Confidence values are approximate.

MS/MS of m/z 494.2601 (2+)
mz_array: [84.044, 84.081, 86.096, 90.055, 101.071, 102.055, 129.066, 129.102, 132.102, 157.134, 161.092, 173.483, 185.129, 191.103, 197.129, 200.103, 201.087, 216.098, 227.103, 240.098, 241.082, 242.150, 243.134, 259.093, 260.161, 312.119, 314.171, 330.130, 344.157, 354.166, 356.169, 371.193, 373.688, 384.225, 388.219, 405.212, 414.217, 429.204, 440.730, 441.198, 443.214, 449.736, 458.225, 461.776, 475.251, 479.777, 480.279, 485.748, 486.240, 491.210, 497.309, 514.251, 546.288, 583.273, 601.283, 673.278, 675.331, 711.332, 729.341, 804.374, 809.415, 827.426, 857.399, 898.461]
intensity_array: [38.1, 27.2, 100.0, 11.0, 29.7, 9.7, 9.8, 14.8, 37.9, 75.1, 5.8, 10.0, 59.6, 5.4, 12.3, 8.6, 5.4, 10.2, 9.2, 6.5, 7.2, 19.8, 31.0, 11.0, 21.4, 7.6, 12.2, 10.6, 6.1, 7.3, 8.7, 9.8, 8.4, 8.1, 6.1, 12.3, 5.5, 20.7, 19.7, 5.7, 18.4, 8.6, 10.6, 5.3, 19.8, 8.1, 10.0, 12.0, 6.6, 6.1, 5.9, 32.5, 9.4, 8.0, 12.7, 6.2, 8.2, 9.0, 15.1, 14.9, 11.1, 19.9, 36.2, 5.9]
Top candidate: ALAQIENSAA (very high)
PTMs: none
Formula: C41H70N12O16
Error: +2.4 ppm
Bonds covered: 5 of 9
Precursor neutral mass: 986.506 Da
Residues whose order the peaks leave open: A1-L2, A3-Q4, E6-S8
Interpreted peaks: 86.096: imm. L/I | 157.134: a2 | 185.129: b2 | 84.044: imm. E-H2O | 101.071: imm. Q | 827.426: b8 | 485.748: precursor-NH3(2+) | 809.415: b8-H2O | 90.055: y1 | 480.279: b5-NH3 | 371.193: internal QIE | 102.055: imm. E | 384.225: b4 | 491.210: y5 | 344.157: y4-H2O | 497.309: b5 | 898.461: b9 | 161.092: y2
Likely interfering peptide: ALEEASQQL (2+), giving 132.102: y1 | 260.161: y2 | 314.171: b3 | 388.219: y3 | 443.214: b4 | 475.251: y4 | 514.251: b5 | 546.288: y5 | 601.283: b6 | 675.331: y6 | 729.341: b7 | 804.374: y7 | 857.399: b8

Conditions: The sample originates from Homo sapiens. Enzyme: none (no digestion step). For these measurements the instrument was Orbitrap Fusion and fragmentation was done by HCD.